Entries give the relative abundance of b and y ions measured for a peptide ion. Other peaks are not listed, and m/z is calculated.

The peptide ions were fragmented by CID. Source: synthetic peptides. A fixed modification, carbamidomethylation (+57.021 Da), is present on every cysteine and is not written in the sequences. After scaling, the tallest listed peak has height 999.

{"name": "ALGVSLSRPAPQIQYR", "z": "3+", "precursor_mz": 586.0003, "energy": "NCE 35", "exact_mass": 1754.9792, "Mz": [175.119, 185.128, 242.150, 290.166, 338.182, 341.218, 354.195, 392.737, 402.722, 428.250, 438.240, 441.264, 466.241, 476.782, 486.767, 525.309, 541.334, 564.817, 579.325, 608.333, 628.366, 645.880, 664.875, 707.383, 708.391, 709.909, 757.926, 784.468, 786.436, 791.441, 804.436, 875.473, 881.520, 952.557, 972.526, 1128.627], "int": [1, 36, 42, 1, 2, 87, 1, 17, 40, 25, 1, 3, 6, 23, 47, 15, 38, 52, 9, 234, 13, 7, 160, 6, 999, 47, 73, 17, 852, 2, 24, 2, 1, 15, 30, 1], "assignment": ["y_1", "b_2", "b_3", "y_4^2", "y_2", "b_4", "y_5^2", "b_8^2", "y_6^2", "b_5", "y_7^2", "b_9^2", "y_3", "b_10^2", "y_8^2", "b_11^2", "b_6", "y_9^2", "y_4", "y_10^2", "b_7", "b_13^2", "y_11^2", "y_5", "y_12^2", "b_14^2", "y_13^2", "b_8", "y_14^2", "b_15^2", "y_6", "y_7", "b_9", "b_10", "y_8", "y_9"]}

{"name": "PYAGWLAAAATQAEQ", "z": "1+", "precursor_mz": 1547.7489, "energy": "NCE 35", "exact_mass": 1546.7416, "Mz": [475.215, 575.261, 576.262, 647.299, 688.345, 718.337, 759.382, 789.374, 830.420, 860.411, 901.457, 972.494, 973.495, 1073.542, 1159.574, 1201.600, 1216.596, 1272.637, 1287.633, 1401.680, 1450.696], "int": [6, 107, 27, 29, 250, 42, 388, 104, 627, 145, 861, 757, 123, 308, 42, 675, 43, 668, 58, 999, 3], "assignment": ["y_4", "b_5", "y_5", "y_6", "b_6", "y_7", "b_7", "y_8", "b_8", "y_9", "b_9", "b_10", "y_10", "b_11", "y_11", "b_12", "y_12", "b_13", "y_13", "b_14", "y_14"]}

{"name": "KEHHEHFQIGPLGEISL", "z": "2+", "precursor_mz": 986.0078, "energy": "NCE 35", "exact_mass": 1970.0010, "Mz": [332.218, 395.204, 461.261, 518.282, 532.263, 537.249, 593.791, 622.302, 631.366, 661.305, 670.828, 720.380, 727.370, 728.419, 755.881, 785.440, 788.910, 798.364, 820.402, 857.439, 876.944, 898.524, 920.460, 921.960, 945.433, 1026.583, 1073.491, 1173.651, 1186.575, 1243.597, 1310.710, 1340.649, 1439.753, 1453.734, 1510.755, 1576.812, 1639.798, 1713.871, 1752.882, 1842.913], "int": [6, 34, 3, 11, 30, 8, 16, 18, 10, 70, 19, 7, 116, 111, 60, 279, 9, 135, 544, 169, 999, 116, 402, 116, 168, 51, 187, 47, 500, 157, 108, 10, 37, 67, 12, 60, 7, 13, 1, 1], "assignment": ["y_3", "b_3", "y_4", "y_5", "b_4", "b_8^2", "b_9^2", "b_10^2", "y_6", "b_5", "b_11^2", "y_13^2", "b_12^2", "y_7", "b_13^2", "y_8", "y_14^2", "b_6", "b_14^2", "y_15^2", "b_15^2", "y_9", "b_16^2", "y_16^2", "b_7", "y_10", "b_8", "y_11", "b_9", "b_10", "y_12", "b_11", "y_13", "b_12", "b_13", "y_14", "b_14", "y_15", "b_15", "y_16"]}